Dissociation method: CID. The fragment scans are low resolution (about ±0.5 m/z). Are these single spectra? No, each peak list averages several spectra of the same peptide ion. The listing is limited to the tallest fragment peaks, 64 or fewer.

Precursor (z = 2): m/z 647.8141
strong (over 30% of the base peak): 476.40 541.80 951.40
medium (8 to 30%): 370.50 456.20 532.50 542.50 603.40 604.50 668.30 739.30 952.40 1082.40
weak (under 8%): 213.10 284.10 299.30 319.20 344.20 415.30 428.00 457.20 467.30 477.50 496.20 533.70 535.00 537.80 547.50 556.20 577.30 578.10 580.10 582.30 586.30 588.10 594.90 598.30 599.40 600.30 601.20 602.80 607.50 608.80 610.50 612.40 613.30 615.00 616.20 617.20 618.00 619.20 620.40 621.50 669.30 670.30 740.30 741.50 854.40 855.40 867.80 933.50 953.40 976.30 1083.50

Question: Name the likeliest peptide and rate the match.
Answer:
1. VIMPDAPDHGSR - near certain

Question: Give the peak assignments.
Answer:
213.10: b2
319.20: y3
344.20: b3
370.50: y7^2
456.20: y4
457.20: y4 isotope
476.40: y9^2
541.80: y10^2
556.20: b5
598.30: y11^2
668.30: y6
669.30: y6 isotope
739.30: y7
740.30: y7 isotope
854.40: y8
855.40: y8 isotope
951.40: y9
952.40: y9 isotope
1082.40: y10
1083.50: y10 isotope

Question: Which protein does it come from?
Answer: Esterase YjfP (yjfP, P39298), residues 57 to 68.

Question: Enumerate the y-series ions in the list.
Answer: y3, y4, y6, y7, y8, y9, y10 and y11.

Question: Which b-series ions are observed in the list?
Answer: b2, b3 and b5.